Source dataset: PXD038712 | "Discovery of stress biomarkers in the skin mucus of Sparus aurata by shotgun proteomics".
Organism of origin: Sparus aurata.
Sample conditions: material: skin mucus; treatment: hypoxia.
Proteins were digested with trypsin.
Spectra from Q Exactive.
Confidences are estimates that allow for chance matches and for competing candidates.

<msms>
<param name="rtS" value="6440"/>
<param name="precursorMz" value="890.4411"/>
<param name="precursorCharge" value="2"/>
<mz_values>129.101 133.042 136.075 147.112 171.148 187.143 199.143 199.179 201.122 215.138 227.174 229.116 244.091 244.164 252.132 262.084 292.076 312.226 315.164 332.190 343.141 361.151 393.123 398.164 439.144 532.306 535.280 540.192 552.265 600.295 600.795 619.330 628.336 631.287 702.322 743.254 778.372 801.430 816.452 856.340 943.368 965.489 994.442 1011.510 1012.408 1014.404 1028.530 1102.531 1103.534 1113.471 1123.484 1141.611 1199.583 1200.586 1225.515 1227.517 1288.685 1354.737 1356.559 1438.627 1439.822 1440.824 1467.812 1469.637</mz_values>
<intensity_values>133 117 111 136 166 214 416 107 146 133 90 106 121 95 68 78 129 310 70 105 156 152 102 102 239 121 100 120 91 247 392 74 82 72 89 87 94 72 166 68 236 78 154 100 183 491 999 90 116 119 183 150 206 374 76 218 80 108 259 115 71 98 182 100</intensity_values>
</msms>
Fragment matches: y10+ (1028.530), C(cam)MF internal (439.144), y8+ (816.452), b3-H2O+ (343.141), b3+ (361.151), y11+ (1141.611), b2+ (201.122), y1+ (147.112), y1-H2O+ (129.101), y5+ (532.306), TC(cam)MF internal (540.192), imm C(cam) (133.042), y3+ (332.190), PDGQ internal (398.164), TC(cam)M internal (393.123), y10-NH3+ (1011.510), y12+ (1288.685), y3-NH3+ (315.164)
ID: VTC(cam)MFIPDGQVSLNAK (99%)
Modifications: carbamidomethylation on C3 | Elemental formula: C77H126N20O24S2 | Calculated monoisotopic mass: 1778.8695 Da | Intensity explained: 31% | Cleavages seen: 9 of 15 | Protein match: Thioredoxin-interacting protein (TXNIP, A0A671WEV4) | Organism: Sparus aurata | Precursor neutral mass: 1778.868 Da